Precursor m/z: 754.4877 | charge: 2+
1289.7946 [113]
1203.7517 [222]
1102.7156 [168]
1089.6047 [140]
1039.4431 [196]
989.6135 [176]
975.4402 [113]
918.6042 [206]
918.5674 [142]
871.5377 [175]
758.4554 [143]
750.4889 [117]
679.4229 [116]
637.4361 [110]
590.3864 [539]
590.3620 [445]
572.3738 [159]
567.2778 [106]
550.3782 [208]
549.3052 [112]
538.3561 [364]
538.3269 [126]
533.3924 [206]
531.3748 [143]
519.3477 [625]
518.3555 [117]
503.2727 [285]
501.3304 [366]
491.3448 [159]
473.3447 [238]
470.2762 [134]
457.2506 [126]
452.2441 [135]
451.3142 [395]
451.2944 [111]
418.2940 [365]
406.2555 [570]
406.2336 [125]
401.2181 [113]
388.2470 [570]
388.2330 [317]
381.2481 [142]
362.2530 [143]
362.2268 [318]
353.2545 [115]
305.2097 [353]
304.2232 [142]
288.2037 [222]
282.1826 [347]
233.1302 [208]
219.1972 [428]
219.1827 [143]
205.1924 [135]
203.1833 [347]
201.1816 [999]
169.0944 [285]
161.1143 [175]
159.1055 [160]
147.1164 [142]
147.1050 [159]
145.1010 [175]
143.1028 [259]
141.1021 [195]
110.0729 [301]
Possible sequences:
* (itraq8)-TIAPALVSK(itraq8): 99%
Mods: an iTRAQ 8-plex tag on the N-terminus and an iTRAQ 8-plex tag on K9 | Molecular formula: C55[13C]14H122N16[15N]2O18 | Error: +0.9 ppm | Matched intensity: 29% | Backbone bonds with an ion: 6 of 8 | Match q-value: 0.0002
Identified fragments:
y1: 451.3142
y2: 538.3561
y4: 750.4889
y6: 918.6042
y7: 989.6135
y8: 1102.7156
b1: 406.2555
b2: 519.3477
b3: 590.3864
y6-NH3^2: 451.2944
b2-H2O: 501.3304
b3-H2O: 572.3738
a2: 491.3448
int. IAP: 282.1826
int. PALV: 381.2481

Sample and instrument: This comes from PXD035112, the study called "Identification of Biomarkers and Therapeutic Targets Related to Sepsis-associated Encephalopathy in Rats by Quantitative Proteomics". Origin (species): Rattus norvegicus. The digest was prepared with trypsin. Tandem mass spectra were obtained on TripleTOF 5600.